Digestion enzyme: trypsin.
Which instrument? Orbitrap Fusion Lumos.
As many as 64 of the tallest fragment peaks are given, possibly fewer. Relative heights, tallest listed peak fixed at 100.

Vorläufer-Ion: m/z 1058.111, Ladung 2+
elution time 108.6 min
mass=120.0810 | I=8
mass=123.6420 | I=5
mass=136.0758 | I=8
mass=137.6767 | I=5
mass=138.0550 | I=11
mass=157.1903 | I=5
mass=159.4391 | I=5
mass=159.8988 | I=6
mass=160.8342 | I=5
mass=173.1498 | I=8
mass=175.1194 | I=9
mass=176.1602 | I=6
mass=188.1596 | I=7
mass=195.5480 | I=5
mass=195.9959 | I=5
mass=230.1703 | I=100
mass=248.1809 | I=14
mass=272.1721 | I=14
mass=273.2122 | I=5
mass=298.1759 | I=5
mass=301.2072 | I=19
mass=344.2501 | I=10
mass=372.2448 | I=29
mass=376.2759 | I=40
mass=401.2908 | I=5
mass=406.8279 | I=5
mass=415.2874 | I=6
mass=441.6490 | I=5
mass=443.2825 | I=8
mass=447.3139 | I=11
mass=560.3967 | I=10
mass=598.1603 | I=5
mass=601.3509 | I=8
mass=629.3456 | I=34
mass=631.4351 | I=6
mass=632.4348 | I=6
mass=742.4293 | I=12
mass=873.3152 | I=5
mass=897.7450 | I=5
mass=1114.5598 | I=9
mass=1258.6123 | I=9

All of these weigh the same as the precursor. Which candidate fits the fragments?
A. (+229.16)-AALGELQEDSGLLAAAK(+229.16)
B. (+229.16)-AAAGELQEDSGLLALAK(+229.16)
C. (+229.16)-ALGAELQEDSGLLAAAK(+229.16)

Selected: B, (+229.16)-AAAGELQEDSGLLALAK(+229.16).

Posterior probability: 99%
Annotated peaks:
230.17,intact tag
273.21,a1
301.21,b1
344.25,a2
372.24,b2
376.28,y1
415.29,a3
443.28,b3
447.31,y2
560.40,y3
601.35,a5
629.35,b5
631.44,y4
742.43,b6
1114.56,b9
1258.61,b11